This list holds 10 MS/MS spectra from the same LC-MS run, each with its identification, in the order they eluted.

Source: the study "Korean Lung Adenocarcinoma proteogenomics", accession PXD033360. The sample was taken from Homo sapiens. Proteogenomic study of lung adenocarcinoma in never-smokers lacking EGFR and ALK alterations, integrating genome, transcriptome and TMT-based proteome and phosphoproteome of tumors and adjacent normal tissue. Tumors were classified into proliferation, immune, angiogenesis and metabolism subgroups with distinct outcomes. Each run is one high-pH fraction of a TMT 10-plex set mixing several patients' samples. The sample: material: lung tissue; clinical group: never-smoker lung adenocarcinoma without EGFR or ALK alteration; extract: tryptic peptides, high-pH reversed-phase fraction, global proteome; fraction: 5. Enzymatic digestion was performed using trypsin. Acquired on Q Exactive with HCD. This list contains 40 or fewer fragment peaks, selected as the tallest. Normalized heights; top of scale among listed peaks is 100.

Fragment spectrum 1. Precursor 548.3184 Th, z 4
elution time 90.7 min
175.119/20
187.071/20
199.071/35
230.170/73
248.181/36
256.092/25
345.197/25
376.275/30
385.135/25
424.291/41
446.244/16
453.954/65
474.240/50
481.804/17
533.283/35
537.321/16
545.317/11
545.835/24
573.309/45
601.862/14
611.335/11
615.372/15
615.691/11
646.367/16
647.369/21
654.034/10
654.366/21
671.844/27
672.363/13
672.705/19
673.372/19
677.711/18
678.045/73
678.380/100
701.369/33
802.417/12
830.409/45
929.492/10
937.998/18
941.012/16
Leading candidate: [TMT6plex]-DEVQELRQDNK[TMT6plex]K[TMT6plex] selected as M+1 [firm]
Formula: C85[13C]12H164N23[15N]3O30
Peaks accounted for: 230.17 = intact tag | 345.20 = b1 | 376.28 = y1 | 424.29 = y3++ | 446.24 = a2 | 453.95 = y7+++ | 474.24 = b2 | 481.80 = y4++ | 537.32 = y5-NH3++ | 545.32 = a3 | 545.84 = y5++ | 573.31 = b3 | 615.37 = y6-NH3++ | 615.69 = y11+++ | 671.84 = b9++ | 673.37 = a4 | 701.37 = b4 | 802.42 = a5 | 830.41 = b5

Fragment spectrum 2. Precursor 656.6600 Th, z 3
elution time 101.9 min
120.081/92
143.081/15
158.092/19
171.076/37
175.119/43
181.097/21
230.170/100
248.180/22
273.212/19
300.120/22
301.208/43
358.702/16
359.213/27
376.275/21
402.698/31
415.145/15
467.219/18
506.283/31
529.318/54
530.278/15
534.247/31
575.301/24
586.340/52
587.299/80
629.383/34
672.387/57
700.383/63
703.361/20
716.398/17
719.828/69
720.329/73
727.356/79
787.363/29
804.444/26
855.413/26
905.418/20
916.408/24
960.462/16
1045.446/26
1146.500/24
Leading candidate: [TMT6plex]-ALDGAFTEENRAQC[Carbamidomethyl]R selected as M+1 [firm]
Formula: C78[13C]4H132N25[15N]O28S
From protein: Talin-1 (TLN1, Q9Y490)
Peaks accounted for: 120.08 = imm(F) | 158.09 = y1-NH3 | 175.12 = y1 | 230.17 = intact tag | 273.21 = a1 | 301.21 = b1 | 402.70 = y6++ | 467.22 = y7++ | 529.32 = b3 | 534.25 = y4 | 586.34 = b4 | 719.83 = y12++ | 720.33 = y12++ iso1 | 787.36 = y6-NH3 | 804.44 = b6 | 916.41 = y7-NH3 | 1045.45 = y8-NH3 | 1146.50 = y9-NH3

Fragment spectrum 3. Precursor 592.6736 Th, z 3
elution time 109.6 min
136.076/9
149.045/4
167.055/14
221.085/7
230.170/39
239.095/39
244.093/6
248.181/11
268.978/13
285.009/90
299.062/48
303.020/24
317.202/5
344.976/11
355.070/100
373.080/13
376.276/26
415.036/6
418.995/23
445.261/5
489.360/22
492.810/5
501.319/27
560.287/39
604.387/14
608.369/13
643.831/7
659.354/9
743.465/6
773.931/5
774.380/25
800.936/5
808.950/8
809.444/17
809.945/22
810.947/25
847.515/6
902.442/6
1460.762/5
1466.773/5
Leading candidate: [TMT6plex]-SQDVDQLRDIK[TMT6plex] selected as M+1 [firm]
Formula: C70[13C]8H133N19[15N]2O25
From protein: Sister chromatid cohesion protein PDS5 homolog A (PDS5A, Q29RF7)
Peaks accounted for: 230.17 = intact tag | 317.20 = b1 | 376.28 = y1 | 445.26 = b2 | 489.36 = y2 | 492.81 = y6-NH3++ | 501.32 = y6++ | 560.29 = b3 | 604.39 = y3 | 608.37 = y8++ | 643.83 = b9++ | 659.35 = b4 | 743.47 = y4-NH3 | 774.38 = b5 | 902.44 = b6

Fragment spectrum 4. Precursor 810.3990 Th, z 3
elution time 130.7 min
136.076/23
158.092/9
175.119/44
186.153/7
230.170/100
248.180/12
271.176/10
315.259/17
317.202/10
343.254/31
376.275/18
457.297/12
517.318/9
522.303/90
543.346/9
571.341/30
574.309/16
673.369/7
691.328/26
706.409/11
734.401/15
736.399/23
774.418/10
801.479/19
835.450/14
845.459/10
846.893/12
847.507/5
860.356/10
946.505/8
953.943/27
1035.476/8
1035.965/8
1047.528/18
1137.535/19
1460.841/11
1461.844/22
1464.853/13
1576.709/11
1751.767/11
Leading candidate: [TMT6plex]-INNYTPDMNREDVDYAIR selected as M+1 [firm]
Formula: C101[13C]4H163N28[15N]O35S
From protein: Macrophage metalloelastase (MMP12, P39900)
Peaks accounted for: 136.08 = imm(Y) | 158.09 = y1-NH3 | 175.12 = y1 | 230.17 = intact tag | 271.18 = y2-NH3 | 315.26 = a1 | 343.25 = b1 | 457.30 = b2 | 522.30 = y4 | 543.35 = a3 | 571.34 = b3 | 691.33 = y11++ | 706.41 = a4 | 734.40 = b4 | 736.40 = y6 | 835.45 = b5 | 846.89 = b12++ | 953.94 = b14++ | 1035.48 = b15++ | 1047.53 = b7 | 1576.71 = y13-NH3

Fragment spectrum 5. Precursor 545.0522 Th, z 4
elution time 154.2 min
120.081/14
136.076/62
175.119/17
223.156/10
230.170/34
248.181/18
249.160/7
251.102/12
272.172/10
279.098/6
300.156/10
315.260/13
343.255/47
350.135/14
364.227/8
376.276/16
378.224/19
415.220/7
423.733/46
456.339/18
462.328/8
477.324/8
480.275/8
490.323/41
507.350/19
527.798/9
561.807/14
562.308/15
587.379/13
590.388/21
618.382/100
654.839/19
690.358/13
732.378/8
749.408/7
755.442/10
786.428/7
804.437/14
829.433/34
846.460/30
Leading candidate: [TMT6plex]-LFQHIADYLPSYARPR selected as M+1 [firm]
Formula: C99[13C]4H155N26[15N]O25
From protein: Long-chain fatty acid transport protein 2 (SLC27A2, O14975)
Peaks accounted for: 120.08 = imm(F) | 136.08 = imm(Y) | 175.12 = y1 | 230.17 = intact tag | 251.10 = internal-SY | 272.17 = y2 | 279.10 = internal-DY | 300.16 = internal-IAD | 315.26 = a1 | 343.26 = b1 | 350.14 = internal-ADY | 378.22 = b4++ | 415.22 = y7-NH3++ | 423.73 = y7++ | 462.33 = a2 | 480.28 = y8++ | 490.32 = b2 | 527.80 = b7++ | 561.81 = y9++ | 562.31 = y9++ iso1 | 590.39 = a3 | 618.38 = b3 | 654.84 = y11++ | 732.38 = y6-NH3 | 749.41 = y6 | 755.44 = b4 | 829.43 = y7-NH3 | 846.46 = y7

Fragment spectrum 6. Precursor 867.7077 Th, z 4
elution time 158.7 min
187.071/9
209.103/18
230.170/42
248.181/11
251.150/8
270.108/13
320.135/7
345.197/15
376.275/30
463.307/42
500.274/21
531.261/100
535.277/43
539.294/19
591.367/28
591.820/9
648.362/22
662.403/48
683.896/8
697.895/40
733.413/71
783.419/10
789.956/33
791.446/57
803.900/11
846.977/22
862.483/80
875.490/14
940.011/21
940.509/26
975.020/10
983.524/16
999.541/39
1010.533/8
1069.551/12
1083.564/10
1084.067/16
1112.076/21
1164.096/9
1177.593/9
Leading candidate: [TMT6plex]-DADLRPGDIIVAINGESAEGMLHAEAQSK[TMT6plex] selected as M+2 [firm]
Formula: C142[13C]8H247N39[15N]2O50S
From protein: PDZ and LIM domain protein 2 (PDLIM2, Q96JY6)
Peaks accounted for: 187.07 = internal-AD | 209.10 = internal-HA | 230.17 = intact tag | 251.15 = internal-LH | 270.11 = internal-PGD | 345.20 = b1 | 376.28 = y1 | 463.31 = y2 | 500.27 = y7++ | 531.26 = b3 | 535.28 = b8++ | 591.37 = y3 | 591.82 = b9++ | 648.36 = b10++ | 662.40 = y4 | 697.90 = b11++ | 733.41 = b12++ | 783.42 = b5-NH3 | 789.96 = b13++ | 791.45 = y5 | 846.98 = b14++ | 862.48 = y6 | 875.49 = b15++ | 940.01 = b16++ | 940.51 = b16++ iso1 | 975.02 = b17-NH3++ | 983.52 = b17++ | 999.54 = y7 | 1010.53 = b18-NH3++ | 1069.55 = b8 | 1083.56 = b19++ | 1084.07 = b19++ iso1 | 1112.08 = b20++ | 1177.59 = b21++

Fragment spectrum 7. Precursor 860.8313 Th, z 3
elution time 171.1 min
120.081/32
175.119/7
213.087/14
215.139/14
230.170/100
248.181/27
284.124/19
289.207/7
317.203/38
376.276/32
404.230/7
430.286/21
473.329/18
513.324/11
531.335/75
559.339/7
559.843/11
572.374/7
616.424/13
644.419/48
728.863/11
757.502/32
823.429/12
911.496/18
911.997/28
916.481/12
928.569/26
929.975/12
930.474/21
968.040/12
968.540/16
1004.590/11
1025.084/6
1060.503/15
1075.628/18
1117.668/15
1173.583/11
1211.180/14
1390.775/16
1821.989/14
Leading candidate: [TMT6plex]-SITIIGGGFLGSELAC[Carbamidomethyl]ALGRK[TMT6plex] selected as M+2 [firm]
Formula: C109[13C]8H198N28[15N]2O32S
From protein: Apoptosis-inducing factor 1, mitochondrial (AIFM1, O95831)
Peaks accounted for: 120.08 = imm(F) | 215.14 = internal-IT | 230.17 = intact tag | 289.21 = a1 | 317.20 = b1 | 376.28 = y1 | 430.29 = b2 | 513.32 = b3-H2O | 531.34 = b3 | 559.34 = y8++ | 559.84 = y8++ iso1 | 572.37 = y3-NH3 | 616.42 = a4 | 644.42 = b4 | 757.50 = b5 | 911.50 = y16++ | 912.00 = y16++ iso1 | 928.57 = b8 | 968.04 = y17++ | 968.54 = y17++ iso1 | 1004.59 = y7 | 1075.63 = b9 | 1117.67 = y8 | 1390.78 = y11 | 1821.99 = y16

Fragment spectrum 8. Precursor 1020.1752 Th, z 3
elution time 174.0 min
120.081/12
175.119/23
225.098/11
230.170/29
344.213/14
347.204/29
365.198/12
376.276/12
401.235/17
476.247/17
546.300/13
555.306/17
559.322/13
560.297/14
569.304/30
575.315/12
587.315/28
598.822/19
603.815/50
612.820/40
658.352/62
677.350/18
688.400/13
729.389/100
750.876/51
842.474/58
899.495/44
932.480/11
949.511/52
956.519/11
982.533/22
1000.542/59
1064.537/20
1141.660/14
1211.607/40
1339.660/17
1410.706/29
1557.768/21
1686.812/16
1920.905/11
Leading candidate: [TMT6plex]-NGWAAIGTHSFEFAQFDNFLVEATR selected as M+1 [firm]
Formula: C138[13C]4H202N35[15N]O40
From protein: Galactocerebrosidase (GALC, P54803)
Peaks accounted for: 120.08 = imm(F) | 175.12 = y1 | 225.10 = internal-HS | 230.17 = intact tag | 344.21 = b1 | 347.20 = y3 | 401.24 = b2 | 476.25 = y4 | 559.32 = a3 | 560.30 = b9-H2O++ | 569.30 = b9++ | 575.32 = y5 | 587.32 = b3 | 603.82 = b10-H2O++ | 612.82 = b10++ | 658.35 = b4 | 677.35 = b11-H2O++ | 688.40 = y6 | 729.39 = b5 | 750.88 = b12++ | 842.47 = b6 | 899.50 = b7 | 932.48 = y8-NH3 | 949.51 = y8 | 982.53 = b8-H2O | 1000.54 = b8 | 1064.54 = y9 | 1211.61 = y10 | 1339.66 = y11 | 1410.71 = y12 | 1557.77 = y13 | 1686.81 = y14 | 1920.91 = y16

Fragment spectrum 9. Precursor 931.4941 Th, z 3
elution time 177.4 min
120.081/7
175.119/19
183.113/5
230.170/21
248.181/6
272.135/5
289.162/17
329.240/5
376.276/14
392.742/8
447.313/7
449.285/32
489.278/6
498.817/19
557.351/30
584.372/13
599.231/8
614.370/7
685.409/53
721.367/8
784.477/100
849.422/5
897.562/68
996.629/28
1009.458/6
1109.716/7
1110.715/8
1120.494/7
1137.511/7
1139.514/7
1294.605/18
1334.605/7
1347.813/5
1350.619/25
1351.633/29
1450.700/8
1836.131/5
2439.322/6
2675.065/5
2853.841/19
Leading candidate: [TMT6plex]-VLDGAVLVLC[Carbamidomethyl]AVGGVQC[Carbamidomethyl]QTMTVNR selected as M+3 [firm]
Formula: C115[13C]4H206N33[15N]O36S3
From protein: Elongation factor G, mitochondrial (GFM1, Q96RP9)
Peaks accounted for: 175.12 = y1 | 230.17 = intact tag | 272.14 = y2-NH3 | 289.16 = y2 | 329.24 = b1 | 489.28 = y4 | 557.35 = b3 | 614.37 = b4 | 685.41 = b5 | 721.37 = y6 | 784.48 = b6 | 849.42 = y7 | 897.56 = b7 | 996.63 = b8 | 1009.46 = y8 | 1109.72 = b9 | 1110.72 = b9 iso1 | 1120.49 = y9-NH3 | 1137.51 = y9 | 1350.62 = y12 | 1351.63 = y12 iso1

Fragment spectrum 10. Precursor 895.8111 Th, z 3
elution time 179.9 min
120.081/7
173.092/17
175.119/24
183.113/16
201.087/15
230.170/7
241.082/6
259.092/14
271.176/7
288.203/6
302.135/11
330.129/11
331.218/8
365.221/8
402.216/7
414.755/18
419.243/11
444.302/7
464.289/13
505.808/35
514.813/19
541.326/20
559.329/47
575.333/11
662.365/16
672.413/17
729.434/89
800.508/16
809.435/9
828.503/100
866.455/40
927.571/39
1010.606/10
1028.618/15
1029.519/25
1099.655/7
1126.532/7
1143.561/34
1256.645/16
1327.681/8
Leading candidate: [TMT6plex]-TIDIGVVTAEEALNYGFSGVMLR selected as M+1 [firm]
Formula: C117[13C]4H195N28[15N]O37S
From protein: NADH dehydrogenase [ubiquinone] iron-sulfur protein 2, mitochondrial (NDUFS2, O75306)
Peaks accounted for: 120.08 = imm(F) | 173.09 = internal-TA | 175.12 = y1 | 201.09 = internal-AE | 230.17 = intact tag | 241.08 = internal-EE-H2O | 259.09 = internal-EE | 271.18 = y2-NH3 | 288.20 = y2 | 302.14 = internal-TAE | 330.13 = internal-AEE | 331.22 = b1 | 402.22 = y3-NH3 | 419.24 = y3 | 444.30 = b2 | 559.33 = b3 | 575.33 = y5 | 662.37 = y6 | 672.41 = b4 | 729.43 = b5 | 800.51 = a6 | 809.44 = y7 | 828.50 = b6 | 866.46 = y8 | 927.57 = b7 | 1010.61 = b8-H2O | 1028.62 = b8 | 1029.52 = y9 | 1099.66 = b9 | 1126.53 = y10-NH3 | 1143.56 = y10 | 1256.65 = y11 | 1327.68 = y12